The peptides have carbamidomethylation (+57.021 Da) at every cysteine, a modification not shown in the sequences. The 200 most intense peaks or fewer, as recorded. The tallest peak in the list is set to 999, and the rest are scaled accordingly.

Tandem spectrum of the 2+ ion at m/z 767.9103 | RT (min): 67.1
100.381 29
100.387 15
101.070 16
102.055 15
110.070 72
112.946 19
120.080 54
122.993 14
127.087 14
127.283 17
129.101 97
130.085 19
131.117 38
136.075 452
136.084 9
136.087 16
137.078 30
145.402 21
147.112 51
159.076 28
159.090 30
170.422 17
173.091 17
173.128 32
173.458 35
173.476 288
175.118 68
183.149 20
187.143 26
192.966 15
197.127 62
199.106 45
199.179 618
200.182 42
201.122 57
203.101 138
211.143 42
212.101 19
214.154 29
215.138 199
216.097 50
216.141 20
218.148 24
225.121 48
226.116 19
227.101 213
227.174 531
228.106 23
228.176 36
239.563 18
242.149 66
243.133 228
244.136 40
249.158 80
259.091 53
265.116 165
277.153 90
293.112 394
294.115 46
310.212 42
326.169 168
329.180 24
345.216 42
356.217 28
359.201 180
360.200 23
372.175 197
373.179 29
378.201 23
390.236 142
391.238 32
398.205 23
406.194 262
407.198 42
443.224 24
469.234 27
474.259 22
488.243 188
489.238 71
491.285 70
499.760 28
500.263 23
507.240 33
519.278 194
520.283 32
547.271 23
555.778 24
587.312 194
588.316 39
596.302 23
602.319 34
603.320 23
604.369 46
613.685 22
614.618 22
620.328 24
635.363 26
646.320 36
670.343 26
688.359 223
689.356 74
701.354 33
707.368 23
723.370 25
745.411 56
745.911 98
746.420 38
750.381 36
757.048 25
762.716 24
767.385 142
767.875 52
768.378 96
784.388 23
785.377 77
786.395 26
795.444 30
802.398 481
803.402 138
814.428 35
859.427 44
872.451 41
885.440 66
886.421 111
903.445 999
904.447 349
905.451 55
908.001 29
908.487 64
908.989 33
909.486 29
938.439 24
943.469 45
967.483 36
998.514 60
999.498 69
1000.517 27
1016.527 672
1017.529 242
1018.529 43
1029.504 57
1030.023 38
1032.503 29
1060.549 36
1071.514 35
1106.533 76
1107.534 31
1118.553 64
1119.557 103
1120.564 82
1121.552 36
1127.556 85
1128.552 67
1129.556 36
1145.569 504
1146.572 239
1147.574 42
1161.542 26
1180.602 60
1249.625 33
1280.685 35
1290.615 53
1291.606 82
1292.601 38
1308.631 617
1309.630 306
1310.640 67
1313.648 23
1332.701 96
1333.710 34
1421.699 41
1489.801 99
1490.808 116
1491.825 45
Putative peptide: LLYELTNTVERPS
Confidence: firm, 99%
Modifications: none
Molecular formula: C68H111N17O23
Theoretical neutral mass: 1533.8039 Da
Share of listed intensity explained: 70%
Annotation:
203.101: y2+
359.201: y3+
488.243: y4+
587.312: y5+
688.359: y6+
802.398: y7+
903.445: y8+
1016.527: y9+
1145.569: y10+
1308.631: y11+
227.174: b2+
390.236: b3+
519.278: b4+
1332.701: b11+
670.343: y6-H2O+
784.388: y7-H2O+
785.377: y7-NH3+
885.440: y8-H2O+
886.421: y8-NH3+
443.224: y8-H2O++
998.514: y9-H2O+
999.498: y9-NH3+
499.760: y9-H2O++
1127.556: y10-H2O+
1290.615: y11-H2O+
1291.606: y11-NH3+
199.179: a2+
491.285: a4+
173.128: int. TV-CO
187.143: int. LT-CO
197.127: int. LT-H2O
201.122: int. TV
215.138: int. LT
216.097: int. TN
225.121: int. EL-H2O
243.133: int. EL
249.158: int. LY-CO
265.116: int. YE-CO
277.153: int. LY
293.112: int. YE
329.180: int. LTN
406.194: int. LYE
507.240: int. YELT
102.055: immonium E
136.075: immonium Y
137.078: immonium Y isotope
200.182: a2+ isotope
216.141: int. LT isotope
228.176: b2+ isotope
244.136: int. EL isotope
294.115: int. YE isotope
391.238: b3+ isotope
407.198: int. LYE isotope
500.263: y9-H2O++ isotope
520.283: b4+ isotope
588.316: y5+ isotope
689.356: y6+ isotope
803.402: y7+ isotope
904.447: y8+ isotope
905.451: y8+ 2nd isotope
1017.529: y9+ isotope
1018.529: y9+ 2nd isotope
1128.552: y10-H2O+ isotope
1129.556: y10-H2O+ 2nd isotope
1146.572: y10+ isotope
1147.574: y10+ 2nd isotope
1292.601: y11-NH3+ isotope
1309.630: y11+ isotope
1310.640: y11+ 2nd isotope
1333.710: b11+ isotope

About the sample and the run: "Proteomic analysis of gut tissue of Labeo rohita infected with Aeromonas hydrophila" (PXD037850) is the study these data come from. organism=Labeo rohita. Sample conditions: material: intestine tissue; treatment: vehicle (PBS injection); time: 48 hours post infection. The digest was prepared with trypsin. For these measurements the instrument was Orbitrap Fusion and fragmentation was done by HCD.